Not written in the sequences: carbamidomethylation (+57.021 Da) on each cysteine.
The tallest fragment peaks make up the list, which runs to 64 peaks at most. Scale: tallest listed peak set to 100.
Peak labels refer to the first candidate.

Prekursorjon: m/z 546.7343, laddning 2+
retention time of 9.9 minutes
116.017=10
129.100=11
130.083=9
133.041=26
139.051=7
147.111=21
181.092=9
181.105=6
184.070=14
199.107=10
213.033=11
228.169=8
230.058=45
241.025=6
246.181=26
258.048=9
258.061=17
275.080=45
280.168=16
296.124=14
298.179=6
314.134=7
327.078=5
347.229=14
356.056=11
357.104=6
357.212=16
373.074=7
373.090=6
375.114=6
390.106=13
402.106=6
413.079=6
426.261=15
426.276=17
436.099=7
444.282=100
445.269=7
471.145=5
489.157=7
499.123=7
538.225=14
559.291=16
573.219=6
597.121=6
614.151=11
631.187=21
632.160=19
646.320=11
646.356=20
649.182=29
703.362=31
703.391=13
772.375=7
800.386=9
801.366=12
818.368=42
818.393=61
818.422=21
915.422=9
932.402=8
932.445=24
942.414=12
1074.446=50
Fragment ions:
147.111  y1 +K
246.181  y2 +V
347.229  y3 +T
444.282  y4 +P
646.356  y6 +SD
703.362  y7 +G
818.393  y8 +N[Deamidated]
932.445  y9 +N
275.080  b2 +CN
390.106  b3 +N[Deamidated]
649.182  b6 +GSD
129.100  y1-H2O
130.083  y1-NH3
228.169  y2-H2O
426.276  y4-H2O
800.386  y8-H2O
801.366  y8-NH3
915.422  y9-NH3
258.048  b2-NH3
373.074  b3-NH3
631.187  b6-H2O
632.160  b6-NH3
133.041  a1
538.225  p-NH3 2+
199.107  int. PT
280.168  int. PTV-H2O
296.124  int. DPT-H2O
298.179  int. PTV
314.134  int. DPT
375.114  int. N[Deamidated]GSD
Potential peptides:
- CNN[Deamidated]GSDPTVK	0.99
Modifications: deamidation on N3
Precursor error: -1.2 ppm
Matched intensity: 59%
Bond coverage: 8 of 9
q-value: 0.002

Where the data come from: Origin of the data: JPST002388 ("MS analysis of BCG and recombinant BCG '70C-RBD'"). Sample conditions: organism: Mycobacterium bovis BCG; medium: Sauton medium; extract: SDS-PAGE gel band, in-gel trypsin digest. Protease: trypsin. The data come from TripleTOF 5600.